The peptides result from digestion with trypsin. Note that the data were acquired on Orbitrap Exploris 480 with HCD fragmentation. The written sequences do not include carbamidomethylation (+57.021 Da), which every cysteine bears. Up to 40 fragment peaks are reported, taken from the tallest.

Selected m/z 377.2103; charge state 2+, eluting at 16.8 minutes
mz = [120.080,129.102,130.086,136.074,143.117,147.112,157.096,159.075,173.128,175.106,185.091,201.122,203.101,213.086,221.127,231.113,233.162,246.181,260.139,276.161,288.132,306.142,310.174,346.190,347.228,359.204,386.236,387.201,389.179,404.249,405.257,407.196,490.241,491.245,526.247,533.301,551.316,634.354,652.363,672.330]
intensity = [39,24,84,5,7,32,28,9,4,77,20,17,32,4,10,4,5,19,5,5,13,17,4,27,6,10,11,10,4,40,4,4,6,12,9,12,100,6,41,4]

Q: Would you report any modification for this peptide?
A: Modifications to report: none.

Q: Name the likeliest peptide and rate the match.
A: TTFGTVK - 99%

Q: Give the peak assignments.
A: 147.112 y1 +K, 246.181 y2 +V, 347.228 y3 +T, 404.249 y4 +G, 551.316 y5 +F, 276.161 y5++, 652.363 y6 +T, 203.101 b2 +TT, 407.196 b4 +FG, 129.102 y1-H2O, 130.086 y1-NH3, 386.236 y4-H2O, 533.301 y5-H2O, 634.354 y6-H2O, 185.091 b2-H2O, 389.179 b4-H2O, 175.106 a2, 159.075 int GT, 173.128 int TV-CO, 201.122 int TV, 288.132 int TFG-H2O, 306.142 int TFG, 120.080 F immonium

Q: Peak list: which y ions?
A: y1, y2, y3, y4, y5 and y6.

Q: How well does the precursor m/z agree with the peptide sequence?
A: Expected m/z 377.2107; deviation -1.1 ppm.